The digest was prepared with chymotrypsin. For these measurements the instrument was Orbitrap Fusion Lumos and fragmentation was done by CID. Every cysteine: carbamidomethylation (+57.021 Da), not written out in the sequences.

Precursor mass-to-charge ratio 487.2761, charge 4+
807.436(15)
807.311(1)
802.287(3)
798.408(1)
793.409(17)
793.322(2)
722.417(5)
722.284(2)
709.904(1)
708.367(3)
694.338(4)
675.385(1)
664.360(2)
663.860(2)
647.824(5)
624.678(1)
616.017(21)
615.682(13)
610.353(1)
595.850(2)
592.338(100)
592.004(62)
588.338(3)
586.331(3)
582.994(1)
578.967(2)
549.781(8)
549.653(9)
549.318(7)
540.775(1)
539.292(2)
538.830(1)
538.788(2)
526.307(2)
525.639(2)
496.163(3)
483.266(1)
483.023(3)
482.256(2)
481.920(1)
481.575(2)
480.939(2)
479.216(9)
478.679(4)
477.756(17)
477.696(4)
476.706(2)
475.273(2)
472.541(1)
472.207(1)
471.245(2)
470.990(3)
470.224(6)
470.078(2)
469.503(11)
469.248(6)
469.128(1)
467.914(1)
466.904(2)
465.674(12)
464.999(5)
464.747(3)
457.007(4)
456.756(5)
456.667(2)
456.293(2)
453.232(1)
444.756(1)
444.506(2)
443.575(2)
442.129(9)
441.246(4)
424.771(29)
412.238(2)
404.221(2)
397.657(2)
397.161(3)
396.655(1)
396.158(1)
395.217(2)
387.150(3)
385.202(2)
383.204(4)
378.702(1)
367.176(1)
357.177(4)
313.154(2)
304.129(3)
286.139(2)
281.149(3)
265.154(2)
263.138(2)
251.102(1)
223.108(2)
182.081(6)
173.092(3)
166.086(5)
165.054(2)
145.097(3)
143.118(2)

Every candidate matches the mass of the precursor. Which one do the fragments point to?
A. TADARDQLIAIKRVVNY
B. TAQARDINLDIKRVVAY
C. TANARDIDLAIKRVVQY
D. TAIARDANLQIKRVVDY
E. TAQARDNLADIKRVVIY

Option B. In terms of matched b and y ions, the counts are 4 for A, 12 for B, 4 for C, 4 for D and 9 for E.

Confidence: near certain, 99%
Peak identities: a2 at 145.097 | b2 at 173.092 | y1 at 182.081 | b6-H2O++ at 313.154 | b7++ at 378.702 | y14++++ at 412.238 | y7++ at 424.771 | precursor-NH3++++ at 483.023 | b9-H2O++ at 483.266 | y13+++ at 525.639 | y9++ at 538.830 | b10-H2O++ at 540.775 | y14+++ at 549.318 | y14+++ M+1 at 549.653 | b10++ at 549.781 | y15+++ at 592.004 | y15+++ M+1 at 592.338 | y10++ at 595.850 | y16+++ at 615.682 | y16+++ M+1 at 616.017 | y12++ at 709.904